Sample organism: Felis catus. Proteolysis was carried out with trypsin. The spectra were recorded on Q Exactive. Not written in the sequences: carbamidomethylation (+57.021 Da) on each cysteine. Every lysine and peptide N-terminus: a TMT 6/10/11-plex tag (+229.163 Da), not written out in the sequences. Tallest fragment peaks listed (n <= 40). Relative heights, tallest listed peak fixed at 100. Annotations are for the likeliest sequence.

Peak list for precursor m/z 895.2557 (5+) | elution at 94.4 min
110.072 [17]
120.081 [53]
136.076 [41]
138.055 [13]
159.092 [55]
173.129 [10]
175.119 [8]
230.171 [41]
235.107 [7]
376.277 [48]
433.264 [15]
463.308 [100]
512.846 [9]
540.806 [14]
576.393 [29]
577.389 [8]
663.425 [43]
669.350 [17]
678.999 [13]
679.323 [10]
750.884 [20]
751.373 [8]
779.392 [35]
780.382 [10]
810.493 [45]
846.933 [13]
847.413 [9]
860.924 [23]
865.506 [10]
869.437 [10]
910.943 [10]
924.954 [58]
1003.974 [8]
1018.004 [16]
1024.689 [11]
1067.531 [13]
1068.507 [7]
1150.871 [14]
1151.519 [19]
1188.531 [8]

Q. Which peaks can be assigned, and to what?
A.
| m/z | ion |
|---|---|
| 376.277 | y1 |
| 463.308 | y2 |
| 576.393 | y3 |
| 663.425 | y4 |
| 810.493 | y5 |
| 433.264 | b3^2 |
| 540.806 | b5^2 |
| 669.350 | b7^2 |
| 750.884 | b8^2 |
| 779.392 | b9^2 |
| 860.924 | b10^2 |
| 924.954 | b11^2 |
| 1018.004 | b12^2 |
| 1067.531 | b13^2 |
| 1150.871 | b25^3 |
| 235.107 | AY internal |
| 110.072 | imm H |
| 120.081 | imm F |
| 136.076 | imm Y |
| 159.092 | imm W |
| 230.171 | cleaved tag |

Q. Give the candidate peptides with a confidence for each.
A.
- YKDQSPCYGYQWVSAENEEAYHTANLVFSLSK (prob. 90%)

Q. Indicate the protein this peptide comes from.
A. Alpha-2-macroglobulin (A2M, A0ABI7YCN6), residues 414 to 445.

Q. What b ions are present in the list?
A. b3, b5, b7, b8, b9, b10, b11, b12, b13 and b25.